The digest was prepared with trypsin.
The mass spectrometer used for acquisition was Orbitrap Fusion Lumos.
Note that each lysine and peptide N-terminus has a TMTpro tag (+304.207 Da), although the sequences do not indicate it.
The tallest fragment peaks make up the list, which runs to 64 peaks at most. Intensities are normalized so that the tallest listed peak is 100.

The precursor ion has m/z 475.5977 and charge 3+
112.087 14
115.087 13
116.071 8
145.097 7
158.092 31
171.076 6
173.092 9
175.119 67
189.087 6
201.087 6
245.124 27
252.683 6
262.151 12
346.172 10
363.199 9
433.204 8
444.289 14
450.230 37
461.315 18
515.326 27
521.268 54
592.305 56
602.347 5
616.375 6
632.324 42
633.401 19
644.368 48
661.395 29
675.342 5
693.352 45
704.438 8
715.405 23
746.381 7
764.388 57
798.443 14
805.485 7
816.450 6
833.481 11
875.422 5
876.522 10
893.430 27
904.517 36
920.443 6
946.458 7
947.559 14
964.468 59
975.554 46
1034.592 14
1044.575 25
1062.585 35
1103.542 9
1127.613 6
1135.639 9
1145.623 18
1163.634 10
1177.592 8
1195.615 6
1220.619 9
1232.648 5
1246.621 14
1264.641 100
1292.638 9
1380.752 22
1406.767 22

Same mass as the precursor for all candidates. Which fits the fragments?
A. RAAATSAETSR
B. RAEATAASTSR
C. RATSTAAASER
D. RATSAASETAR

Choice B, RAEATAASTSR.

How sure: 99%
Fragment annotation:
* 112.087 = R-NH3 immonium
* 145.097 = internal AT-CO
* 158.092 = y(1)-NH3
* 171.076 = internal ST-H2O
* 173.092 = internal AT
* 175.119 = y(1)
* 189.087 = internal ST
* 201.087 = internal AE
* 245.124 = y(2)-NH3
* 262.151 = y(2)
* 346.172 = y(3)-NH3
* 363.199 = y(3)
* 433.204 = y(4)-NH3
* 450.230 = y(4)
* 461.315 = b(1)
* 515.326 = b(2)-NH3
* 521.268 = y(5)
* 592.305 = y(6)
* 633.401 = a(3)
* 644.368 = b(3)-NH3
* 661.395 = b(3)
* 675.342 = y(7)-H2O
* 693.352 = y(7)
* 715.405 = b(4)-NH3
* 746.381 = y(8)-H2O
* 764.388 = y(8)
* 805.485 = a(5)
* 816.450 = b(5)-NH3
* 833.481 = b(5)
* 875.422 = y(9)-H2O
* 876.522 = a(6)
* 893.430 = y(9)
* 904.517 = b(6)
* 946.458 = y(10)-H2O
* 947.559 = a(7)
* 964.468 = y(10)
* 975.554 = b(7)
* 1034.592 = a(8)
* 1044.575 = b(8)-H2O
* 1062.585 = b(8)
* 1135.639 = a(9)
* 1145.623 = b(9)-H2O
* 1163.634 = b(9)
* 1232.648 = b(10)-H2O